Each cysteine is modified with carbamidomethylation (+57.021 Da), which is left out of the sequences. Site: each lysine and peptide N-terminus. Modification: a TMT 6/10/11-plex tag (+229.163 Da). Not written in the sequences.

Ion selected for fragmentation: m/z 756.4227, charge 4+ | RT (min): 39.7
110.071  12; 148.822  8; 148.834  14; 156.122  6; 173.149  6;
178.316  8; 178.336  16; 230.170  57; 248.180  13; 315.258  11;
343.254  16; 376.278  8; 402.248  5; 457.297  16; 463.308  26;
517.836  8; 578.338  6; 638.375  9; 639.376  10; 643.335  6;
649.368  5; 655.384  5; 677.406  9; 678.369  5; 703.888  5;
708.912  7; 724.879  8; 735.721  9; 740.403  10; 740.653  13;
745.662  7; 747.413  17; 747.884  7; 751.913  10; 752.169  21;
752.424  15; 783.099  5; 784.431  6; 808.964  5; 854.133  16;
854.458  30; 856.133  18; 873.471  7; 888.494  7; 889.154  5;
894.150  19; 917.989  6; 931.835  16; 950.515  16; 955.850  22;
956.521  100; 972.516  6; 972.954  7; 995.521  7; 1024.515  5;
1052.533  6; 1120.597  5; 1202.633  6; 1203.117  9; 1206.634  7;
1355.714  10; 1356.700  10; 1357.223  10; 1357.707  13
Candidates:
* INPTESTSKAEENEKVDSK (confidence 0.99)
Modifications: only the fixed ones
Calculated monoisotopic mass: 3021.6641 Da
Precursor error: -0.8 ppm
Matched intensity: 43%
Bond coverage: 13 of 18
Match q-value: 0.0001
Species: Homo sapiens
Order not shown by the fragments: P3-E5, S6-T7, A10-E11, N13-E14
Ion assignments:
  376.28 y1
  463.31 y2
  578.34 y3
  677.41 y4
  517.84 y5^2
  639.38 y7^2
  655.38 y11^3
  856.13 y17^3
  894.15 y18^3
  343.25 b1
  457.30 b2
  784.43 b5
  972.52 b7
  708.91 b9^2
  808.96 b11^2
  873.47 b12^2
  854.13 b17^3
  638.38 b4-17
  854.46 b6-17
  315.26 a1
  751.91 p-18^4
  752.17 p-17^4
  230.17 whole tag
  752.42 p-17^4 M+1

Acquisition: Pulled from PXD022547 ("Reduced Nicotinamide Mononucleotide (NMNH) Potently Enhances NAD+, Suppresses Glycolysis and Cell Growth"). The sample under study is from Homo sapiens. The sample: material: cultured cells. Digestion: trypsin. Tandem mass spectra were obtained on Orbitrap Fusion Lumos by means of HCD fragmentation.